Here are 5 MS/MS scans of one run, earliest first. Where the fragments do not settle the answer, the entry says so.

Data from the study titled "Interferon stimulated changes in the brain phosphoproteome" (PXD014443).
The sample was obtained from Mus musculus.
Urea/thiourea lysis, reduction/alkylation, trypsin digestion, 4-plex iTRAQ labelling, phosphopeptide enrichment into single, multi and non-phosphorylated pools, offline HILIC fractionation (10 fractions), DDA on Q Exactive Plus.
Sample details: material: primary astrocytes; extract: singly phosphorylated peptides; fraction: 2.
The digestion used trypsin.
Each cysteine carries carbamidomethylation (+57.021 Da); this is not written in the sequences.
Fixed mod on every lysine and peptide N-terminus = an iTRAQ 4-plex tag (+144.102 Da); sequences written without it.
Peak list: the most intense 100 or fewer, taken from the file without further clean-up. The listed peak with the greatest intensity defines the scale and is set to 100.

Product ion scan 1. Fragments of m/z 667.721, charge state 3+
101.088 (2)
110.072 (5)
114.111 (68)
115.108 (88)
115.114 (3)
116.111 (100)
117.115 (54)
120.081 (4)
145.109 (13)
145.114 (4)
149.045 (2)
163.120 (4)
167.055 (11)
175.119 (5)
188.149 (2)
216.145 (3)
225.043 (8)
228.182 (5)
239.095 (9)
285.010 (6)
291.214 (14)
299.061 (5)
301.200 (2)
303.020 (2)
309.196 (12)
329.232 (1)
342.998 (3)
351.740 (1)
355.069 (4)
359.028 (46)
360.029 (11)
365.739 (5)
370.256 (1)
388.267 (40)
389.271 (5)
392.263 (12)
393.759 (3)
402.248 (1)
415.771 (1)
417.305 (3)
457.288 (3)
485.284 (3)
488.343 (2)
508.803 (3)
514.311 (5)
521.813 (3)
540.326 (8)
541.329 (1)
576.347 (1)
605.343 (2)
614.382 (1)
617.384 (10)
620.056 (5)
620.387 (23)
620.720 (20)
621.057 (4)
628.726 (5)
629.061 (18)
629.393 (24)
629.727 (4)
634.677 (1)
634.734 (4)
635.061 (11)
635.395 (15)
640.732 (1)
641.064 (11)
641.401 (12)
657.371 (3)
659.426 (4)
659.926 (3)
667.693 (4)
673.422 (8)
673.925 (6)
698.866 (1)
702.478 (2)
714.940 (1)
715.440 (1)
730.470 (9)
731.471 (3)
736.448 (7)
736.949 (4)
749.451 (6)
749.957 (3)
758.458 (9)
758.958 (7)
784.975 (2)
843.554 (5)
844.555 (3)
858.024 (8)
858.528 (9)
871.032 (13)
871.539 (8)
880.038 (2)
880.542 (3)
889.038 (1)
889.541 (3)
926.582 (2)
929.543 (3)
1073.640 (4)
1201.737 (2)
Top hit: unassigned

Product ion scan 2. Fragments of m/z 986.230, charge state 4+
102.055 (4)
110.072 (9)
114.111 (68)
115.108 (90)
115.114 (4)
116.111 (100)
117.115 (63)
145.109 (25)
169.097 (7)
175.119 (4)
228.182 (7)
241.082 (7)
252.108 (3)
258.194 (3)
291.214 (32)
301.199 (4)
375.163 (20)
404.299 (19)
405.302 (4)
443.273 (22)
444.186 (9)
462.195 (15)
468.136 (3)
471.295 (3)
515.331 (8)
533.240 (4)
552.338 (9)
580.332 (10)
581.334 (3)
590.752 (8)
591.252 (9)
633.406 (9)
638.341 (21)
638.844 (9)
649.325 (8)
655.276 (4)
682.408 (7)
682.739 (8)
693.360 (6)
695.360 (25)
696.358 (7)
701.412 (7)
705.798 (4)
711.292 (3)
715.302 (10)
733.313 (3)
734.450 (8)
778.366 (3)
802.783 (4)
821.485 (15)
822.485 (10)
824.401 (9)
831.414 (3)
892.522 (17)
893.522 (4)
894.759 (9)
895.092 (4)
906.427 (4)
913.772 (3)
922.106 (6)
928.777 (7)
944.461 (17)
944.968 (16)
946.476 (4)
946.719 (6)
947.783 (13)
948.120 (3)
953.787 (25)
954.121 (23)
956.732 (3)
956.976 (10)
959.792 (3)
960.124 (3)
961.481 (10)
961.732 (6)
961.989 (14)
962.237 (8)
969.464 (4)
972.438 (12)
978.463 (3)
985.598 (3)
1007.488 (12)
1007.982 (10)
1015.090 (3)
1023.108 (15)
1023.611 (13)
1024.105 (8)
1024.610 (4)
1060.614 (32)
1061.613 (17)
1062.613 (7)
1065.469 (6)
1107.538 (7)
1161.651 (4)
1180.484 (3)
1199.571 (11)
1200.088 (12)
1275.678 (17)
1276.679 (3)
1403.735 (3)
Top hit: no reliable match

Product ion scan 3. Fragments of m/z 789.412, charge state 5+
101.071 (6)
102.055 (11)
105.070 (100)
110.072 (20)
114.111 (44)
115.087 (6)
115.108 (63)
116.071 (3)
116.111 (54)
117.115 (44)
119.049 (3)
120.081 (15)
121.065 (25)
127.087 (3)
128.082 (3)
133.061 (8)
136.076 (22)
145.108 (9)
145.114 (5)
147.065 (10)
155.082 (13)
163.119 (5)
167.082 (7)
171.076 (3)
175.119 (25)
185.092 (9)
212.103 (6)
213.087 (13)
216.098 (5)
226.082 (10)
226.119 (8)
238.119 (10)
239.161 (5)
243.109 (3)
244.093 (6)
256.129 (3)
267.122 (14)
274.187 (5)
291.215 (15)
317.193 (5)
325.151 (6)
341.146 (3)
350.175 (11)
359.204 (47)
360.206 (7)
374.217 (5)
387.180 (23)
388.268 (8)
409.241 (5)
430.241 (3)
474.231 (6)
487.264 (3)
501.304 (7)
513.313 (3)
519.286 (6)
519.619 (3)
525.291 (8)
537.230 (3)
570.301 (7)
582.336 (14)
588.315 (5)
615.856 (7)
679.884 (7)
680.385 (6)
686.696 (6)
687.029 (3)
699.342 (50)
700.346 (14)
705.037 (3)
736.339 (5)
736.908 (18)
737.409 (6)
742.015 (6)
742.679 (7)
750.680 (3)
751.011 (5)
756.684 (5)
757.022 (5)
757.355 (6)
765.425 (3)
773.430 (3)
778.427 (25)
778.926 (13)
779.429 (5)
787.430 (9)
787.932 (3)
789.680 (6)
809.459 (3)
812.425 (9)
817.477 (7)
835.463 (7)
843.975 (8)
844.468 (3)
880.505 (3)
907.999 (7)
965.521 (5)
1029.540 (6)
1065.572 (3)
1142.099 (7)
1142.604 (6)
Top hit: KREDAITQQNTIQNEAATLPDPGTSYLPQDPSR 0.90
Molecular formula: C162[13C]6H272N48[15N]2O59; Calculated mass: 3941.9963 Da
Peak annotations: 175.12 [y(1)] | 359.20 [y(3)] | 474.23 [y(4)] | 699.34 [y(6)] | 350.18 [y(6)^2] | 812.43 [y(7)] | 817.48 [b(4)] | 409.24 [b(4)^2] | 501.30 [b(6)^2] | 615.86 [b(8)^2] | 679.88 [b(9)^2] | 736.91 [b(10)^2] | 787.43 [b(11)^2] | 525.29 [b(11)^3] | 843.98 [b(12)^2] | 908.00 [b(13)^2] | 1029.54 [b(15)^2] | 686.70 [b(15)^3] | 778.43 [b(11)-H2O^2] | 835.46 [b(12)-NH3^2] | 1142.10 [b(18)-H2O^2] | 238.12 [internal PGT-H2O] | 256.13 [internal PGT] | 341.15 [internal PQD] | 101.07 [imm. Q] | 102.06 [imm. E] | 136.08 [imm. Y] | 145.11 [intact tag] | 114.11 [reporter ion] | 115.11 [reporter ion] | 116.11 [reporter ion] | 117.12 [reporter ion] | 360.21 [y(3) isotope] | 680.39 [b(9)^2 isotope] | 687.03 [b(15)^3 isotope] | 700.35 [y(6) isotope] | 737.41 [b(10)^2 isotope] | 778.93 [b(11)-H2O^2 isotope] | 779.43 [b(11)-H2O^2 2nd isotope] | 787.93 [b(11)^2 isotope] | 1142.60 [b(18)-H2O^2 isotope]

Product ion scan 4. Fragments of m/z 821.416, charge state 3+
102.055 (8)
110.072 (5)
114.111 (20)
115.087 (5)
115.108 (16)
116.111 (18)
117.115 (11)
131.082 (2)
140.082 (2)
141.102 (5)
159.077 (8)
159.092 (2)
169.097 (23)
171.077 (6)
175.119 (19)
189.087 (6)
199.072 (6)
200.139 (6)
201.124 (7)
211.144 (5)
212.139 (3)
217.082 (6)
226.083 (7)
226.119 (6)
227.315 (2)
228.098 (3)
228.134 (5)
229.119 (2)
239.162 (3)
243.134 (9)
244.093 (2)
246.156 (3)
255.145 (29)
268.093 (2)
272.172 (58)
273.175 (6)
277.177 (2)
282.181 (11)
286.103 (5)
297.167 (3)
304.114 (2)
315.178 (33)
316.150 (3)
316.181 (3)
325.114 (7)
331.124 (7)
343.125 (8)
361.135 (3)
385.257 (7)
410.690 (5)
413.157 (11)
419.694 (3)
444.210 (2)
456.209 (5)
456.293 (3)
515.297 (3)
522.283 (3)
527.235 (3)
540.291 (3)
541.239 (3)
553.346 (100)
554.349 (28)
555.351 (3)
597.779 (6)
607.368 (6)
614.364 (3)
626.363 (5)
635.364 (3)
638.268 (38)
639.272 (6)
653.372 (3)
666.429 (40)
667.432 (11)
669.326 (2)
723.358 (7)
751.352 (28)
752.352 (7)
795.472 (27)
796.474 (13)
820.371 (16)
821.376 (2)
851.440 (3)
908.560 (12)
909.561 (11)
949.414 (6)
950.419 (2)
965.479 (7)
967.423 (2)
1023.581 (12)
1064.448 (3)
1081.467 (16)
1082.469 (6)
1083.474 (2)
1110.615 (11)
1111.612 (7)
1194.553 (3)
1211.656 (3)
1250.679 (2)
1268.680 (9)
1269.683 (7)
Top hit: TS[Phospho]PQLSENLGTSDLELPAIPR 0.98
Molecular formula: C100[13C]3H173N27[15N]O39P; Calculated mass: 2461.2223 Da
Peak annotations: 175.12 [y(1)] | 272.17 [y(2)] | 385.26 [y(3)] | 456.29 [y(4)] | 553.35 [y(5)] | 277.18 [y(5)^2] | 666.43 [y(6)] | 795.47 [y(7)] | 908.56 [y(8)] | 1023.58 [y(9)] | 1110.62 [y(10)] | 1211.66 [y(11)] | 1268.68 [y(12)] | 246.16 [b(1)] | 413.16 [b(2)] | 638.27 [b(4)] | 751.35 [b(5)] | 967.42 [b(7)] | 1081.47 [b(8)] | 1194.55 [b(9)] | 255.15 [y(2)-NH3] | 1250.68 [y(12)-H2O] | 315.18 [b(2)-H3PO4] | 540.29 [b(4)-H3PO4] | 653.37 [b(5)-H3PO4] | 949.41 [b(7)-H2O] | 1064.45 [b(8)-NH3] | 723.36 [a(5)] | 131.08 [internal GT-CO] | 141.10 [internal PA-CO] | 159.08 [internal GT] | 169.10 [internal PA] | 171.08 [internal TS-H2O] | 189.09 [internal TS] | 199.07 [internal SE-H2O] | 200.14 [internal NL-CO] | 201.12 [internal LS] | 211.14 [internal LP] | 217.08 [internal SE] | 226.08 [internal EN-H2O] | 226.12 [internal PQ] | 228.13 [internal NL] | 229.12 [internal DL] | 243.13 [internal LE] | 244.09 [internal EN] | 282.18 [internal LPA] | 286.10 [internal TSD-H2O] | 304.11 [internal TSD] | 316.15 [internal SDL] | 331.12 [internal SEN] | 361.14 [internal GTSD] | 444.21 [internal LSEN] | 102.06 [imm. E] | 114.11 [reporter ion] | 115.11 [reporter ion] | 116.11 [reporter ion] | 117.12 [reporter ion] | 273.18 [y(2) isotope] | 316.18 [b(2)-H3PO4 isotope] | 554.35 [y(5) isotope] | 555.35 [y(5) 2nd isotope] | 639.27 [b(4) isotope] | 667.43 [y(6) isotope] | 752.35 [b(5) isotope] | 796.47 [y(7) isotope] | 909.56 [y(8) isotope] | 950.42 [b(7)-H2O isotope] | 1082.47 [b(8) isotope] | 1083.47 [b(8) 2nd isotope] | 1111.61 [y(10) isotope] | 1269.68 [y(12) isotope]

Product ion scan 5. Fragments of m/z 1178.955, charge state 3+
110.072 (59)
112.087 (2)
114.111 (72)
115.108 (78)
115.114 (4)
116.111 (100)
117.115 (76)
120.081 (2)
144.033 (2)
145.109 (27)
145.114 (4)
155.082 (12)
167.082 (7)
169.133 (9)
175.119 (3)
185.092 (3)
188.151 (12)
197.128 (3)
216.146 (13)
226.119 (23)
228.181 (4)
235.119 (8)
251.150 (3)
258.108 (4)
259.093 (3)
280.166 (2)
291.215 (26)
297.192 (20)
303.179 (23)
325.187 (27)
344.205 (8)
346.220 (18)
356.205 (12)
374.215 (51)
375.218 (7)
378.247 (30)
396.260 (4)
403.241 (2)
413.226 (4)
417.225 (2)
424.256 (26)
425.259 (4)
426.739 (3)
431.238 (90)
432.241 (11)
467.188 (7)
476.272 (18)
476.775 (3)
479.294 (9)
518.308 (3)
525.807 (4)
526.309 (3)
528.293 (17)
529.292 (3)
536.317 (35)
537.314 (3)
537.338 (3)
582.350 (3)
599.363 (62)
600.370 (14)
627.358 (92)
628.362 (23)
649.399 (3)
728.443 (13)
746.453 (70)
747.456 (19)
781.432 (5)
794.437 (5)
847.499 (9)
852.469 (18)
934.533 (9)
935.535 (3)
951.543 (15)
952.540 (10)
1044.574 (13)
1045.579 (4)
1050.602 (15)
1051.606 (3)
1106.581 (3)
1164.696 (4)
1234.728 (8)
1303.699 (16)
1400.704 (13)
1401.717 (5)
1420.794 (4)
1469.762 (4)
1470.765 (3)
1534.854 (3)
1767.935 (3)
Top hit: ASAGPVPGAVVIAEGLHPSLPS[Phospho]PTGNSTPLGTSK 0.90; or ASAGPVPGAVVIAEGLHPS[Phospho]LPSPTGNSTPLGTSK 0.10
The peaks do not settle the modification site.
Molecular formula: C147[13C]6H253N40[15N]2O51P; Calculated mass: 3533.8374 Da
Peak annotations under the best match: 291.22 [y(1)] | 378.25 [y(2)] | 479.29 [y(3)] | 536.32 [y(4)] | 649.40 [y(5)] | 746.45 [y(6)] | 847.50 [y(7)] | 424.26 [y(7)^2] | 934.53 [y(8)] | 1303.70 [y(12)] | 216.15 [b(1)] | 303.18 [b(2)] | 374.22 [b(3)] | 431.24 [b(4)] | 528.29 [b(5)] | 627.36 [b(6)] | 781.43 [b(8)] | 852.47 [b(9)] | 951.54 [b(10)] | 1050.60 [b(11)] | 1234.73 [b(13)] | 1420.79 [b(15)] | 518.31 [y(4)-H2O] | 728.44 [y(6)-H2O] | 1469.76 [y(14)-H3PO4] | 356.21 [b(3)-H2O] | 413.23 [b(4)-H2O] | 188.15 [a(1)] | 346.22 [a(3)] | 403.24 [a(4)] | 599.36 [a(6)] | 1767.94 [p^2] | 155.08 [internal GP] | 167.08 [internal PS-H2O] | 169.13 [internal PV-CO] | 185.09 [internal PS] | 197.13 [internal PV] | 226.12 [internal AGP] | 235.12 [internal HP] | 251.15 [internal LH] | 258.11 [internal AEG] | 325.19 [internal AGPV] | 537.34 [internal PGAVVI] | 110.07 [imm. H] | 145.11 [intact tag] | 114.11 [reporter ion] | 115.11 [reporter ion] | 115.11 [reporter ion] | 116.11 [reporter ion] | 117.12 [reporter ion] | 375.22 [b(3) isotope] | 432.24 [b(4) isotope] | 529.29 [b(5) isotope] | 600.37 [a(6) isotope] | 628.36 [b(6) isotope] | 747.46 [y(6) isotope] | 935.54 [y(8) isotope] | 952.54 [b(10) isotope] | 1051.61 [b(11) isotope] | 1470.77 [y(14)-H3PO4 isotope]